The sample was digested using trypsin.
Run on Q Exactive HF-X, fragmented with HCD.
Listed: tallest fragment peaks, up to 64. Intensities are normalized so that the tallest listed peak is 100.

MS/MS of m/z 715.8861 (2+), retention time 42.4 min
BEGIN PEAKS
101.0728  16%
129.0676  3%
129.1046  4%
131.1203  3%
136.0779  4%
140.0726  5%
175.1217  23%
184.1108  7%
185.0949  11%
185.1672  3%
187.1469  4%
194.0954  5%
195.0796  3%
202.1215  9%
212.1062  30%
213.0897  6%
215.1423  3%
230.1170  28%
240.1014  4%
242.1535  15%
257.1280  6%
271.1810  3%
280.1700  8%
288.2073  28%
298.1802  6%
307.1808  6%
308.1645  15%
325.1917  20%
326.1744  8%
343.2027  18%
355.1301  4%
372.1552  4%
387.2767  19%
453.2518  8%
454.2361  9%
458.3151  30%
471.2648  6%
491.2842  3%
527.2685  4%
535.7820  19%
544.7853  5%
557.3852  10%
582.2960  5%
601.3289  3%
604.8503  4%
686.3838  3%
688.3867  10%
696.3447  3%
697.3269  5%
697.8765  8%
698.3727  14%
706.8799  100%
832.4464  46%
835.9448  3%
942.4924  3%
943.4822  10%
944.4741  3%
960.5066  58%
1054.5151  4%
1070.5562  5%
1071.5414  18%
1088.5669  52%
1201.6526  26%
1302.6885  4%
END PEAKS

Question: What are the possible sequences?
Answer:
* QTIQQDC(cam)VAVLR | 99%

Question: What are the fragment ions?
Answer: 175.1217 = y1, 288.2073 = y2, 387.2767 = y3, 458.3151 = y4, 557.3852 = y5, 832.4464 = y7, 960.5066 = y8, 1088.5669 = y9, 544.7853 = y9^2+, 1201.6526 = y10, 601.3289 = y10^2+, 230.1170 = b2, 343.2027 = b3, 471.2648 = b4, 271.1810 = y2-NH3, 942.4924 = y8-H2O, 943.4822 = y8-NH3, 1070.5562 = y9-H2O, 1071.5414 = y9-NH3, 535.7820 = y9-H2O^2+, 212.1062 = b2-H2O, 213.0897 = b2-NH3, 325.1917 = b3-H2O, 326.1744 = b3-NH3, 453.2518 = b4-H2O, 454.2361 = b4-NH3, 582.2960 = b5-NH3, 696.3447 = b6-H2O, 697.3269 = b6-NH3, 101.0728 = a1, 202.1215 = a2, 706.8799 = precursor-H2O^2+, 187.1469 = TI-CO internal, 215.1423 = TI internal, 242.1535 = IQ internal, 257.1280 = QQ internal, 372.1552 = QQD internal

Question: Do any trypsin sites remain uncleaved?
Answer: Count: 0.

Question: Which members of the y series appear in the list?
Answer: y1, y2, y3, y4, y5, y7, y8, y9 and y10.

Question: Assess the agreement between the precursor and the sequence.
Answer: The calculated m/z equals 715.8747; accordingly, the error equals +16.0 ppm.

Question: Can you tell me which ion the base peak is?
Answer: The identity of the m/z 706.8799 peak is precursor-H2O^2+: the whole peptide after loss of water.